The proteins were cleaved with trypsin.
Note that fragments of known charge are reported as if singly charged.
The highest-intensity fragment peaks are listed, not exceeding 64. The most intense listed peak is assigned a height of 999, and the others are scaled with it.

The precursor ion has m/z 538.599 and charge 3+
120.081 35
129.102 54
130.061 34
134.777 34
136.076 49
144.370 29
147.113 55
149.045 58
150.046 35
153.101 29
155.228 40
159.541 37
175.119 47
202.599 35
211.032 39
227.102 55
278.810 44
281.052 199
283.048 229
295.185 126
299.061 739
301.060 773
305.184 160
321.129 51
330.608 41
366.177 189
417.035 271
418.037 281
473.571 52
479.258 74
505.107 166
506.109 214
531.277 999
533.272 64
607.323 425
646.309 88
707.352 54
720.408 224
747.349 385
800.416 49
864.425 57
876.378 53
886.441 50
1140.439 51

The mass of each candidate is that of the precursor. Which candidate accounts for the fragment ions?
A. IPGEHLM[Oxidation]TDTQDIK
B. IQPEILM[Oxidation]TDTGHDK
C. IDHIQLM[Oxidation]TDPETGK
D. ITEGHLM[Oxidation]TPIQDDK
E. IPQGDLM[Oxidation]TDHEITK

Chosen: C (IDHIQLM[Oxidation]TDPETGK). The counts of b and y ions that match are 1 for A, 1 for B, 9 for C, 1 for D and 1 for E.

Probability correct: 0.99
Ions assigned: 129.102 [y1-H2O], 147.113 [y1], 305.184 [y3], 366.177 [b3], 479.258 [b4], 531.277 [y5], 607.323 [b5], 646.309 [y6], 720.408 [b6], 747.349 [y7], 876.378 [y8-H2O]